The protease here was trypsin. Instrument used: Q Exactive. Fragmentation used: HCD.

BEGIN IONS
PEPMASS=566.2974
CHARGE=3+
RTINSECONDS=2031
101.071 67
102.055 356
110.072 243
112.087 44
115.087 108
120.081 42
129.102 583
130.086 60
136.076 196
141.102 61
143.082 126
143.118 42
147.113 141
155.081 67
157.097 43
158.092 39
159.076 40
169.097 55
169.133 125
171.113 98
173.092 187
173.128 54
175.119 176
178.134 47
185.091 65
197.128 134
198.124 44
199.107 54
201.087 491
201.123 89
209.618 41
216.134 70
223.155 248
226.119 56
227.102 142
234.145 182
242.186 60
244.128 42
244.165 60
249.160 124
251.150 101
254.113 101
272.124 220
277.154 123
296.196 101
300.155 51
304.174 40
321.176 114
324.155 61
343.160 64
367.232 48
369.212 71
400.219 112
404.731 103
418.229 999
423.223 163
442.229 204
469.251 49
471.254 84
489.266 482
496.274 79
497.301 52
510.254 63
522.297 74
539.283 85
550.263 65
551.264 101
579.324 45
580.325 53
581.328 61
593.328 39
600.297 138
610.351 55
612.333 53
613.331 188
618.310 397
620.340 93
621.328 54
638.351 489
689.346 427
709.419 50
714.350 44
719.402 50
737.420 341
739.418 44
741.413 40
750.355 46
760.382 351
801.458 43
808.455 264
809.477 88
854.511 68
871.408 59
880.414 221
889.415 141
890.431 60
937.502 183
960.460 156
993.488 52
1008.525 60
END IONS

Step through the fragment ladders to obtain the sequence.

The precursor at m/z 566.2974, charge 3+, has a neutral mass of 1695.870 Da.

y ions, from the C-terminus, starting at water plus a proton (19.018):
y1 147.113: +128.095 = K
y2 234.145: +87.032 = S
y3 321.176: +87.031 = S
y4 418.229: +97.053 = P
y5 489.266: +71.037 = A
y6 618.310: +129.044 = E
y7 689.346: +71.036 = A
y8 760.382: +71.036 = A
y10 960.460: +200.078 = possibly A + E, or C + P
Between the last y ion and the whole peptide (MH+): 736.42 = residues not identified by this step

The b ions, taken from the N-terminus, build up from a proton (1.007):
b2 216.134: +215.127 = possibly K + S
b4 442.229: +226.095 = possibly E + P
b5 539.283: +97.054 = P
b6 638.351: +99.068 = V
b7 737.420: +99.069 = V
b8 808.455: +71.035 = A
b9 937.502: +129.047 = E

So far the sequence reads <215.127><226.095>PVVAEAAEAPSSK, with masses in place of the unread parts.

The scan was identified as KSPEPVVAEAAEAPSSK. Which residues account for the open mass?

215.127 = KS (calculated 215.127)
226.095 = PE (calculated 226.095)
Calculated mass 1695.868 Da; observed 1695.870 Da.

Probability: 99%
Interpreted peaks:
mz,ion
418.23,y4
129.10,y1-H2O
201.09,int. AE
638.35,b6
489.27,y5
689.35,y7
618.31,y6
102.06,Imm-E
760.38,y8
737.42,b7
808.46,b8
272.12,int. AEA
442.23,b4
173.09,int. AE-CO
937.50,b9
234.15,y2
423.22,int. PEPV
960.46,y10
227.10,int. PE
147.11,y1
600.30,y6-H2O
197.13,int. PV
143.08,int. AA
169.13,int. PV-CO
321.18,y3
400.22,y4-H2O
115.09,int. AA-CO
404.73,b8²⁺
296.20,int. PVV
254.11,int. AEA-H2O
171.11,int. VA
620.34,b6-H2O
539.28,b5
471.25,y5-H2O
496.27,int. PVVAE
369.21,b7²⁺
216.13,b2
185.09,int. SP
343.16,int. AEAA
324.16,int. PEP
141.10,int. AP-CO
130.09,y1-NH3
871.41,y9-H2O
610.35,a6
169.10,int. AP
621.33,b6-NH3
199.11,b2-NH3
300.16,int. VAE
709.42,a7
719.40,b7-H2O
469.25,b9²⁺
367.23,int. PVVA
198.12,b2-H2O
157.10,b3²⁺
143.12,int. VA-CO
209.62,y4²⁺
593.33,int. PEPVVA